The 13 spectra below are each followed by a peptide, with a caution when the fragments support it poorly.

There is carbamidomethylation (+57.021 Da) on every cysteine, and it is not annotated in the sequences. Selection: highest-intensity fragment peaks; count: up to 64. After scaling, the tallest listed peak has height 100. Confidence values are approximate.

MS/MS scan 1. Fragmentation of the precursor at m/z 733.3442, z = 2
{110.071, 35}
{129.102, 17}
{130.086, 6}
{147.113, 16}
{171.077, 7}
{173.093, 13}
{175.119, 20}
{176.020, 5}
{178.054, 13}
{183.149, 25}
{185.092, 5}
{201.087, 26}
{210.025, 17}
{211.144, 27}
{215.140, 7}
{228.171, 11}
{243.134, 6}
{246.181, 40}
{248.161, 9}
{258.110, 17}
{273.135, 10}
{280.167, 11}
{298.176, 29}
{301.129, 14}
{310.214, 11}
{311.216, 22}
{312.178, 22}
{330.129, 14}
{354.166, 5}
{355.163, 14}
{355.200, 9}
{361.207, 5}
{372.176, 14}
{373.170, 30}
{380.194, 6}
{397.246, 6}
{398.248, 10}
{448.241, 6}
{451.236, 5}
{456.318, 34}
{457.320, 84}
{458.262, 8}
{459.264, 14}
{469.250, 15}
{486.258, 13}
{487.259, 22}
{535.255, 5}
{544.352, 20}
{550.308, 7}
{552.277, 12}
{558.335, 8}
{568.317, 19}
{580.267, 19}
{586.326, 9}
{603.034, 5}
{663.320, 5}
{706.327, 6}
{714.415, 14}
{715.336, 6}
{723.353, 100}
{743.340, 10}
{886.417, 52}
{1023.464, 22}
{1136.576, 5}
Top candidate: AEELHYPQGEHR
P(correct): 99%
Modifications: none
Error: -0.5 ppm
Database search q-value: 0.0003
Explained peaks:
m/z 723.353: y6
m/z 886.417: y7
m/z 110.071: imm(H)
m/z 201.087: b2
m/z 312.178: y2
m/z 1023.464: y8
m/z 175.119: y1
m/z 580.267: b5
m/z 330.129: b3
m/z 372.176: b6++
m/z 173.093: a2
m/z 552.277: a5
m/z 743.340: b6
m/z 380.194: internal ELH
m/z 715.336: a6
m/z 706.327: y6-NH3
m/z 1136.576: y9

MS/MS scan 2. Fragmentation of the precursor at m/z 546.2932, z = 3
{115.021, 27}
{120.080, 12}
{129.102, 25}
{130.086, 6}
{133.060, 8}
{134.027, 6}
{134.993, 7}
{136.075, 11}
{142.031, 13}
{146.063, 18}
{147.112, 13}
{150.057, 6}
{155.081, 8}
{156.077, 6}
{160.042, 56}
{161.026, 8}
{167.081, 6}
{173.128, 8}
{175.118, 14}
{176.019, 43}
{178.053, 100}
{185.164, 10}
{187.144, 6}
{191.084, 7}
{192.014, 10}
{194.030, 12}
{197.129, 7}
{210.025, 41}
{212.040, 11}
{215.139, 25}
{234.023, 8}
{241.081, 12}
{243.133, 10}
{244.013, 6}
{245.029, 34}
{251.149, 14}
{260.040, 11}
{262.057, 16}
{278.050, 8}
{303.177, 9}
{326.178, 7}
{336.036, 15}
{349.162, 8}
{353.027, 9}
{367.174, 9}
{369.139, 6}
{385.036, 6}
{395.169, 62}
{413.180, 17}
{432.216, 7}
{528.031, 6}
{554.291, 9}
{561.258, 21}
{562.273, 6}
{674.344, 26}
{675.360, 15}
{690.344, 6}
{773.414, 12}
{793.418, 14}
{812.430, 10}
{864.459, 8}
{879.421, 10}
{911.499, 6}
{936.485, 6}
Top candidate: KPSSPGPAAAVLEEQR
P(correct): 90%
Modifications: none
Error: -0.2 ppm
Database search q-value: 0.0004
Explained peaks:
m/z 674.344: y5
m/z 561.258: y4
m/z 175.118: y1
m/z 793.418: b9
m/z 773.414: y6
m/z 303.177: y2
m/z 554.291: b6
m/z 864.459: b10
m/z 432.216: y3
m/z 326.178: b7++

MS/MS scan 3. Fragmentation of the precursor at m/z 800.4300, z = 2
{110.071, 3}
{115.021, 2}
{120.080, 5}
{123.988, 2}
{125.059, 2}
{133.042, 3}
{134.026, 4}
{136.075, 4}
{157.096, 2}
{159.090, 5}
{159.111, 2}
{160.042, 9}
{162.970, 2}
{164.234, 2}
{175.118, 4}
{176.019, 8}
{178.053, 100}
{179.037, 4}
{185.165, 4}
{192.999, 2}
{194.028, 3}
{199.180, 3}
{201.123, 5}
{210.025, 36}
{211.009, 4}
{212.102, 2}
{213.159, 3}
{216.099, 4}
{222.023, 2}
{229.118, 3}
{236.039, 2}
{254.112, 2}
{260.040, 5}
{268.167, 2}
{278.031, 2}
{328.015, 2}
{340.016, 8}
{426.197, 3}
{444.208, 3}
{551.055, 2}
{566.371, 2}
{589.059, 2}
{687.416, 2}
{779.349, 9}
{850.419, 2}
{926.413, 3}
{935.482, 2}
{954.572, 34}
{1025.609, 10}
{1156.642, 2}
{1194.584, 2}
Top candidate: DLNTMAPGLTIQAVR
P(correct): 90%
Modifications: none
Error: +0.3 ppm
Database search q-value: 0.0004
Explained peaks:
m/z 954.572: y9
m/z 1025.609: y10
m/z 201.123: a2
m/z 175.118: y1
m/z 444.208: b4
m/z 426.197: b4-H2O
m/z 229.118: b2
m/z 1156.642: y11
m/z 687.416: y6

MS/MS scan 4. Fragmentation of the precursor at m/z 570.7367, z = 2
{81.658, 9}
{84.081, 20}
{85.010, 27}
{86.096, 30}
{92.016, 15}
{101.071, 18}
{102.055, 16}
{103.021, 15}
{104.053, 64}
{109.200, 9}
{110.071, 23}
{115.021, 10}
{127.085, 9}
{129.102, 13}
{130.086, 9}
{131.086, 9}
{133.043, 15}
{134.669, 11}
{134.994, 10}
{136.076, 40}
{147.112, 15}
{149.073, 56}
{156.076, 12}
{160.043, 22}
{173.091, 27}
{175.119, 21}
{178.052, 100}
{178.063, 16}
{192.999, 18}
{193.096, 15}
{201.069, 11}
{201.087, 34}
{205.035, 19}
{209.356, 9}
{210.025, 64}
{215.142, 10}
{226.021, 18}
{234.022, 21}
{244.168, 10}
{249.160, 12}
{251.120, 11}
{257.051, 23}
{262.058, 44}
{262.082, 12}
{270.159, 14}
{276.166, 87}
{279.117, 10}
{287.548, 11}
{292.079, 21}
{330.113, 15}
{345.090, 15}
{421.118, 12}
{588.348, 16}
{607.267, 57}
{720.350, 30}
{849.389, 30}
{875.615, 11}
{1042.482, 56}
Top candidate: MCELSEDTR
P(correct): 98%
Modifications: only the fixed ones
Error: +0.1 ppm
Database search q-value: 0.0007
Explained peaks:
m/z 276.166: y2
m/z 104.053: imm(M)
m/z 607.267: y5
m/z 86.096: imm(L/I)
m/z 849.389: y7
m/z 720.350: y6
m/z 175.119: y1
m/z 292.079: b2
m/z 102.055: imm(E)
m/z 133.043: imm(C(cam))
m/z 421.118: b3

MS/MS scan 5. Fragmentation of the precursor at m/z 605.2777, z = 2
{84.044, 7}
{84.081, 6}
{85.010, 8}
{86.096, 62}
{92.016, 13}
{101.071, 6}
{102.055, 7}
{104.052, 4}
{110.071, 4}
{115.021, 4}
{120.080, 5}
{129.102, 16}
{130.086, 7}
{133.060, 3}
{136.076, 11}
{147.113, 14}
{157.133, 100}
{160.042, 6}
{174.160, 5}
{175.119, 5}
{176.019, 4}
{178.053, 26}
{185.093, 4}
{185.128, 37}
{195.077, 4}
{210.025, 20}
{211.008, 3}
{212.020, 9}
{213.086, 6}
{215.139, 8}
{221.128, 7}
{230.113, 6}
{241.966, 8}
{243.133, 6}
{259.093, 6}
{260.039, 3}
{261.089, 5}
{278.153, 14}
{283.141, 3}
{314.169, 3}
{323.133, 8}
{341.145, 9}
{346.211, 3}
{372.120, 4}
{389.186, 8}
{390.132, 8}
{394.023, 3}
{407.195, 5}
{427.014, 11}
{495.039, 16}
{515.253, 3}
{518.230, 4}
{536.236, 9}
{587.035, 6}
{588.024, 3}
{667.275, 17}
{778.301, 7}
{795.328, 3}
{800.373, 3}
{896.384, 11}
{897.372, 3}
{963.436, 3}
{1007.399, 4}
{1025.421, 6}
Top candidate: ALETQMEEMK
P(correct): 99%
Modifications: none
Error: -0.7 ppm
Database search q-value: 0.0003
Explained peaks:
m/z 157.133: a2
m/z 86.096: imm(L/I)
m/z 185.128: b2
m/z 667.275: y5
m/z 129.102: y1-H2O
m/z 147.113: y1
m/z 278.153: y2
m/z 896.384: y7
m/z 536.236: y4
m/z 390.132: internal MEE
m/z 215.139: internal LE-CO
m/z 389.186: y3-H2O
m/z 102.055: imm(E)
m/z 778.301: y6-NH3
m/z 130.086: y1-NH3
m/z 84.044: imm(E-H2O)
m/z 84.081: imm(K-NH3)
m/z 1025.421: y8
m/z 101.071: imm(Q)
m/z 243.133: internal LE
m/z 259.093: internal EE
m/z 230.113: internal TQ
m/z 407.195: y3
m/z 261.089: internal ME
m/z 518.230: y4-H2O
m/z 372.120: internal MEE-H2O
m/z 104.052: imm(M)
m/z 795.328: y6
m/z 314.169: b3

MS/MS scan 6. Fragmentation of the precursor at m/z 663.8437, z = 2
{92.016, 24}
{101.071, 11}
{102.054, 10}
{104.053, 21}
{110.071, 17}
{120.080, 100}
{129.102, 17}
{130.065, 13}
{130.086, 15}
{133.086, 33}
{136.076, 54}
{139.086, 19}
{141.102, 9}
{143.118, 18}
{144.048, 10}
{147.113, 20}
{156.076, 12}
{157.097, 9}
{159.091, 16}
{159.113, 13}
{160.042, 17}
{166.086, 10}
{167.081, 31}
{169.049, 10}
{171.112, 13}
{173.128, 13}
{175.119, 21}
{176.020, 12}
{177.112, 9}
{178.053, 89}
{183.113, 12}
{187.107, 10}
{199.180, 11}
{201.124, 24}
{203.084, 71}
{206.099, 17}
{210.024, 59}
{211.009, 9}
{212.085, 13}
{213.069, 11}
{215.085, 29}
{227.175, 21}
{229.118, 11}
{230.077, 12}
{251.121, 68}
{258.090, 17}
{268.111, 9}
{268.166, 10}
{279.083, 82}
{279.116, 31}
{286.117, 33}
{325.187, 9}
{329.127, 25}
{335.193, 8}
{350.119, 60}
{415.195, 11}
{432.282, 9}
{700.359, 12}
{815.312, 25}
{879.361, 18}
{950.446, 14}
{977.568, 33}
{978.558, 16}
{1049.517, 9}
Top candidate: M(+15.99)MAPSFTLATIK
P(correct): 60%
Runners-up: MM(+15.99)APSFTLATIK (prob. 30%)
Positional isomers that this scan does not fully resolve.
Explained peaks (best match):
m/z 120.080: imm(F)
m/z 279.083: b2
m/z 350.119: b3
m/z 977.568: y9
m/z 215.085: b2-CH4SO
m/z 104.053: imm(M)
m/z 147.113: y1
m/z 129.102: y1-H2O
m/z 130.086: y1-NH3
m/z 432.282: y4

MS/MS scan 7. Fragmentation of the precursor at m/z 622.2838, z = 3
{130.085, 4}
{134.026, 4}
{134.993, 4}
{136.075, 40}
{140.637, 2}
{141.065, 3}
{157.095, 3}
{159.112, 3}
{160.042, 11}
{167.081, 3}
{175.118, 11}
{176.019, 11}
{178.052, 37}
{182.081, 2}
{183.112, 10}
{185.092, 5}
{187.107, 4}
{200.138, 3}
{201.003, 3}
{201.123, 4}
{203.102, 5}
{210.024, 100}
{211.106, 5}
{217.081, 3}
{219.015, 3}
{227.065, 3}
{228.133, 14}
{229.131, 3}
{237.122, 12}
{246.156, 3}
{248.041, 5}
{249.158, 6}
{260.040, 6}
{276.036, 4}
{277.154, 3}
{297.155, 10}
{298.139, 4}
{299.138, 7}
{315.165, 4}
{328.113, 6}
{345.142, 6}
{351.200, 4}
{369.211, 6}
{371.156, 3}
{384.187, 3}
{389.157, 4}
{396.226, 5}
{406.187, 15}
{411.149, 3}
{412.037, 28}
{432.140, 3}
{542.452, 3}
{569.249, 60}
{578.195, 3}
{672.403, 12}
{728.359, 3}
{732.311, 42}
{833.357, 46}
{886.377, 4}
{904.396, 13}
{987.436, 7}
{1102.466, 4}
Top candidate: LNSVTTEDTATYYCAR
P(correct): 99%
Modifications: only the fixed ones
Error: -0.7 ppm
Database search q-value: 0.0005
Explained peaks:
m/z 569.249: y4
m/z 833.357: y6
m/z 732.311: y5
m/z 136.075: imm(Y)
m/z 406.187: y3
m/z 228.133: b2
m/z 904.396: y7
m/z 175.118: y1
m/z 183.112: internal VT-H2O
m/z 297.155: b3-H2O
m/z 987.436: y8-H2O
m/z 203.102: internal TT
m/z 211.106: b2-NH3
m/z 185.092: internal TT-H2O
m/z 396.226: b4-H2O
m/z 187.107: internal SV
m/z 886.377: y7-H2O
m/z 389.157: y3-NH3
m/z 315.165: b3
m/z 201.123: internal VT
m/z 1102.466: y9-H2O
m/z 298.139: b3-NH3
m/z 200.138: a2
m/z 217.081: internal DT
m/z 159.112: internal SV-CO
m/z 246.156: y2
m/z 229.131: y2-NH3

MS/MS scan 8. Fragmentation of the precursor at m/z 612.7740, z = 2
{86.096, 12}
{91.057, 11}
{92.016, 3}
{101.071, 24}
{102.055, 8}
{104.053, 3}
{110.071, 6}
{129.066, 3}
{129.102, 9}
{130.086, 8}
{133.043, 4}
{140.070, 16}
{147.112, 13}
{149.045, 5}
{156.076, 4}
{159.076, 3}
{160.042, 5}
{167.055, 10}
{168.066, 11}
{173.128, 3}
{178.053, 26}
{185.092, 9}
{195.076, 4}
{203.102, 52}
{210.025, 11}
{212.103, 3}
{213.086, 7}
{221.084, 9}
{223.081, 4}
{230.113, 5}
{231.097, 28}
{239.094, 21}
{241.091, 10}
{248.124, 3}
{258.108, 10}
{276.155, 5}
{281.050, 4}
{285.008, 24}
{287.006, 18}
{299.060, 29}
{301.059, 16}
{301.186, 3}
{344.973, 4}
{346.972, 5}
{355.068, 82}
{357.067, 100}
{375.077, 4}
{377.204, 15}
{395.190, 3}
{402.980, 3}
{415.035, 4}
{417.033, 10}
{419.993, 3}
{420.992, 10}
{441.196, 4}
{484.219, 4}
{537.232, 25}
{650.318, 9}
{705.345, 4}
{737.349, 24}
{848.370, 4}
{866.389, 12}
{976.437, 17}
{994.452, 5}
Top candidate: TEQESLCTEK
P(correct): 99%
Modifications: only the fixed ones
Error: -0.4 ppm
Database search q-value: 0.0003
Explained peaks:
m/z 203.102: a2
m/z 231.097: b2
m/z 537.232: y4
m/z 737.349: y6
m/z 101.071: imm(Q)
m/z 976.437: y8-H2O
m/z 377.204: y3
m/z 147.112: y1
m/z 86.096: imm(L/I)
m/z 866.389: y7
m/z 650.318: y5
m/z 129.102: y1-H2O
m/z 130.086: y1-NH3
m/z 102.055: imm(E)
m/z 213.086: b2-H2O
m/z 276.155: y2
m/z 994.452: y8
m/z 133.043: imm(C(cam))

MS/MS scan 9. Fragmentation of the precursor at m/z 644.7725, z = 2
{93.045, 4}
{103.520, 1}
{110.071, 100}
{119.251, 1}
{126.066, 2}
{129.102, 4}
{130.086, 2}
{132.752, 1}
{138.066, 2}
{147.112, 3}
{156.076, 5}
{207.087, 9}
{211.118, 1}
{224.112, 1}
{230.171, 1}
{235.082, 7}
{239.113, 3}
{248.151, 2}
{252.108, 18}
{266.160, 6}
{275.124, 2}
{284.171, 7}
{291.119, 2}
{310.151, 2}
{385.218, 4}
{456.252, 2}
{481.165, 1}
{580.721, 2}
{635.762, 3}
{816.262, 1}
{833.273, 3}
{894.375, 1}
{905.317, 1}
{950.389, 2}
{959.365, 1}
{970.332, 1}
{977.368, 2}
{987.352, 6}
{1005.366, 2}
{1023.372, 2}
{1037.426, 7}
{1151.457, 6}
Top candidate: (-17.03)-QCTFENQNHK
P(correct): 60%
Explained peaks:
m/z 110.071: imm(H)
m/z 252.108: internal NH
m/z 284.171: y2
m/z 987.352: b8-H2O
m/z 266.160: y2-H2O
m/z 129.102: y1-H2O
m/z 635.762: precursor-H2O++
m/z 147.112: y1
m/z 130.086: y1-NH3
m/z 1005.366: b8
m/z 224.112: internal NH-CO

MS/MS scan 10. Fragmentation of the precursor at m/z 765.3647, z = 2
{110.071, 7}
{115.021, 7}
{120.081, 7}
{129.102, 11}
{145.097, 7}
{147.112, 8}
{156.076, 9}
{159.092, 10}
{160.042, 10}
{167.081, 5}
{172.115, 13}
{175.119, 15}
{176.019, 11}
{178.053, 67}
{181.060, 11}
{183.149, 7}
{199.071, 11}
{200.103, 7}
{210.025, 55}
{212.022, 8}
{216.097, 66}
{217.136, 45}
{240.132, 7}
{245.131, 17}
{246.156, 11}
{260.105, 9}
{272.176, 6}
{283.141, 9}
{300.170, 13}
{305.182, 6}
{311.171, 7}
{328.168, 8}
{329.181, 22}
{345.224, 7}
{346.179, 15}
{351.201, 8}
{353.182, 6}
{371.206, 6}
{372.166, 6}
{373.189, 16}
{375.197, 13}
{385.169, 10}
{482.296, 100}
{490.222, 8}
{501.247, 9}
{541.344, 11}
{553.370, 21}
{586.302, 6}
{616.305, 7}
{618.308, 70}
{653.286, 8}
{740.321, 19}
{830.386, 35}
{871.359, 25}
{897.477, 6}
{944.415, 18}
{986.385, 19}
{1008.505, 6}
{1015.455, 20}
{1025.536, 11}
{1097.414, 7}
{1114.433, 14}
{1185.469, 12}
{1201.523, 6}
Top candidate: SQLWANPDPSEASK
P(correct): 99%
Modifications: none
Error: -0.6 ppm
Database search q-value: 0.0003
Explained peaks:
m/z 618.308: y6
m/z 216.097: b2
m/z 830.386: y8
m/z 329.181: b3
m/z 199.071: b2-NH3
m/z 129.102: y1-H2O
m/z 159.092: imm(W)
m/z 385.169: internal PSEA
m/z 283.141: internal ANP
m/z 147.112: y1
m/z 311.171: b3-H2O
m/z 372.166: internal WAN
m/z 586.302: b5
m/z 305.182: y3
m/z 371.206: internal LWA

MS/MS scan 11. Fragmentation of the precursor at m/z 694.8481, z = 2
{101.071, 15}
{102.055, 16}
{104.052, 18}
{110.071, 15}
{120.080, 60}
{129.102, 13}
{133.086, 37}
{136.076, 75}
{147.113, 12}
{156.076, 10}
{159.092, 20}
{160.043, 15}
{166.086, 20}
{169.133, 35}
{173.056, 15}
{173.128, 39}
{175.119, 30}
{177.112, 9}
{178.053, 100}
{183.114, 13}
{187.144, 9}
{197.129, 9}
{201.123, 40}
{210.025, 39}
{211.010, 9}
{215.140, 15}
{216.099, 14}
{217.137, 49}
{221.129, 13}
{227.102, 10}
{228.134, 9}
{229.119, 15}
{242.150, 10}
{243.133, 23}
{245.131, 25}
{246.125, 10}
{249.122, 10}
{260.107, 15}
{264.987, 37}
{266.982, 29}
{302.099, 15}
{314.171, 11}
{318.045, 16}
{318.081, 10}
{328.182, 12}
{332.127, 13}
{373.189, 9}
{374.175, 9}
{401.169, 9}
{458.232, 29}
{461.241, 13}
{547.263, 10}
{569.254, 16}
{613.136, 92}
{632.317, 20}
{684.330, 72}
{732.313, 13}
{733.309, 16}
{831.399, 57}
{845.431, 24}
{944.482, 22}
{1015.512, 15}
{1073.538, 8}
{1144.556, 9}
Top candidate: LMEALFPEGPER
P(correct): 99%
Modifications: none
Error: +0.8 ppm
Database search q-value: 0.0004
Explained peaks:
m/z 684.330: y6
m/z 120.080: imm(F)
m/z 831.399: y7
m/z 217.137: a2
m/z 175.119: y1
m/z 458.232: y4
m/z 245.131: b2
m/z 944.482: y8
m/z 104.052: imm(M)
m/z 102.055: imm(E)
m/z 1015.512: y9
m/z 461.241: internal EALF
m/z 332.127: internal MEA
m/z 314.171: internal EAL
m/z 374.175: b3
m/z 1144.556: y10

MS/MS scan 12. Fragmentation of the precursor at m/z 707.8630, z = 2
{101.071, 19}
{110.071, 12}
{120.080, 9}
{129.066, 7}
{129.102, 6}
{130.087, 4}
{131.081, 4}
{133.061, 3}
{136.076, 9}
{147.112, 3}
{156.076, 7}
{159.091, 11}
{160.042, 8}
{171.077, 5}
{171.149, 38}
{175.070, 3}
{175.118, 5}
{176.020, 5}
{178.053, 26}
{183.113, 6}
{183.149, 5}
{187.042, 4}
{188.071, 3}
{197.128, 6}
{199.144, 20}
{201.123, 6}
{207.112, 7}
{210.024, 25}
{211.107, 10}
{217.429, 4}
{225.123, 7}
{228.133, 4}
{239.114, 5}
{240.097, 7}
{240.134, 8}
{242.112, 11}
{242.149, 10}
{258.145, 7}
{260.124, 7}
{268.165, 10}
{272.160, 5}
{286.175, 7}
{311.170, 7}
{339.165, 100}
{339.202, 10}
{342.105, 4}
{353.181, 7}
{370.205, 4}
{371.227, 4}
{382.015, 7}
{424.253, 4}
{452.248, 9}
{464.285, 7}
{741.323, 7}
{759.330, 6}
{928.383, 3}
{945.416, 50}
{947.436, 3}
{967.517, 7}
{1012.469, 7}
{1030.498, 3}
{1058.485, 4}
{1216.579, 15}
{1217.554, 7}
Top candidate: none found

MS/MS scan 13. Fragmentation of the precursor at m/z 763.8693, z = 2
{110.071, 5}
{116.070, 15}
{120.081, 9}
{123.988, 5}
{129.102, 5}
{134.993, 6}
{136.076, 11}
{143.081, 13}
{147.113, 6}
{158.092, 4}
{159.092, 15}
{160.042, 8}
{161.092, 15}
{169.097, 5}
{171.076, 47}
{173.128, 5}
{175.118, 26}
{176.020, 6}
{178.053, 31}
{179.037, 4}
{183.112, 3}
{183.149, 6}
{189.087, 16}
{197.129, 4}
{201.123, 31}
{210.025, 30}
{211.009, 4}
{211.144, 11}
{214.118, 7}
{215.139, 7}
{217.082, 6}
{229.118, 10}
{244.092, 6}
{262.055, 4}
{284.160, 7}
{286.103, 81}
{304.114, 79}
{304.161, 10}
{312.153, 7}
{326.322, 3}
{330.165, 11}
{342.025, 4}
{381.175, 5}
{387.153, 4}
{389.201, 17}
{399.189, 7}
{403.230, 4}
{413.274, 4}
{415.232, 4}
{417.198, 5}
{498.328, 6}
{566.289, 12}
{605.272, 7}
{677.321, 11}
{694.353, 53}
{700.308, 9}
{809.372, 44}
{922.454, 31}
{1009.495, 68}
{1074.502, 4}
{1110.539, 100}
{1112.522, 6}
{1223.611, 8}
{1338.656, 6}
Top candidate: unknown

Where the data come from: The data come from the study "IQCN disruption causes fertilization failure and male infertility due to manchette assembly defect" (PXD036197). The analysed material came from Mus musculus. Proteins were cut into peptides with trypsin. Spectrometer: Q Exactive HF. Note that fragments of known charge are reported as if singly charged.